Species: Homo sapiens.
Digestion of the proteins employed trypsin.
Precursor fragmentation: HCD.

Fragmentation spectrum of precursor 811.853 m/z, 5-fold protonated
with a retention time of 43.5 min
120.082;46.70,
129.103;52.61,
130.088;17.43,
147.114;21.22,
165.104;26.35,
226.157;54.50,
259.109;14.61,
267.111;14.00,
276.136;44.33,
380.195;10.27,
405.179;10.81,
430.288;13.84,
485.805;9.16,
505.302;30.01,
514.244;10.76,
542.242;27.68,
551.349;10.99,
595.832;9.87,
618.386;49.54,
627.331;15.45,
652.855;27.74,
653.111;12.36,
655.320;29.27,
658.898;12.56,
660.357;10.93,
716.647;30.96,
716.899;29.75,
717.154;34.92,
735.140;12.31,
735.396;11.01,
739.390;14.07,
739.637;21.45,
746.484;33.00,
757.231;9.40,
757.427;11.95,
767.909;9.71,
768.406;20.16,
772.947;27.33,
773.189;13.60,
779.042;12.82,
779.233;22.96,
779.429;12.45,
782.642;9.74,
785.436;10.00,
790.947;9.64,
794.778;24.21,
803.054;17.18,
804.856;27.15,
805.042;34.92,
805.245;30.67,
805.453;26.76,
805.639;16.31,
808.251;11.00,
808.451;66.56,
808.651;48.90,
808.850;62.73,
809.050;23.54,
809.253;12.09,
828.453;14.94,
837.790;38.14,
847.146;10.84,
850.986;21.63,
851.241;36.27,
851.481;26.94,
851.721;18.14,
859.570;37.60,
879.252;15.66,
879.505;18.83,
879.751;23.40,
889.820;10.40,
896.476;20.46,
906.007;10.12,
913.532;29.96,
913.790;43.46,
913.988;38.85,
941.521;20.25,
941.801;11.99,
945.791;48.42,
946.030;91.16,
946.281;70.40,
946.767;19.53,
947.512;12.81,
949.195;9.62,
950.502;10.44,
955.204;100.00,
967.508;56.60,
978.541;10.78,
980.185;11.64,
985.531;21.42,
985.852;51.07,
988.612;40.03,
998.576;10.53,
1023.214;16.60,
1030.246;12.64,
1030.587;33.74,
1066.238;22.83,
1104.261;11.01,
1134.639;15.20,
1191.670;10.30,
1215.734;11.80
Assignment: FQEHIIQAPKPVEAIKRPSPDEPMTNLELKISASLK
ID confidence: almost certain, 99%
Elemental formula: C182H300N48O54S | Source protein: Cysteine and histidine-rich domain-containing protein 1 (CHORDC1, Q9UHD1) | Position in protein: 92-127 | Species: Homo sapiens | Measured neutral mass: 4054.229 Da | Order taken from the database: F1-Q2, P9-K10, P11-V12, E13-I15, K16-D21, P23-M24, S32-L35
Labelled peaks: immonium F (120.082), y1-H2O (129.103), y1-NH3 (130.088), y1 (147.114), b2-NH3 (259.109), b2 (276.136), internal EHI (380.195), b3 (405.179), y8^2 (430.288), y9-H2O^2 (485.805), y5 (505.302), a4 (514.244), b4 (542.242), y10^2 (551.349), y6 (618.386), a5 (627.331), b5 (655.320), y12^2 (658.898), y7 (746.484), b6 (768.406), y14^2 (772.947), y21^3 (785.436), b21^3 (794.778), p-H2O^5 (808.251), p-NH3^5 (808.451), p-NH3^5 13C (808.651), p-NH3^5 13C2 (808.850), p-NH3^5 13C3 (809.050), y15-H2O^2 (828.453), b22^3 (837.790), b15^2 (851.481), y8 (859.570), y24^3 (889.820), b7 (896.476), b25^3 (947.512), y26^3 (955.204), b8 (967.508), b26^3 (985.531), y9 (988.612), b27^3 (1023.214), y28^3 (1030.246), y28^3 13C (1030.587), b28^3 (1066.238), b21^2 (1191.670), y11 (1215.734)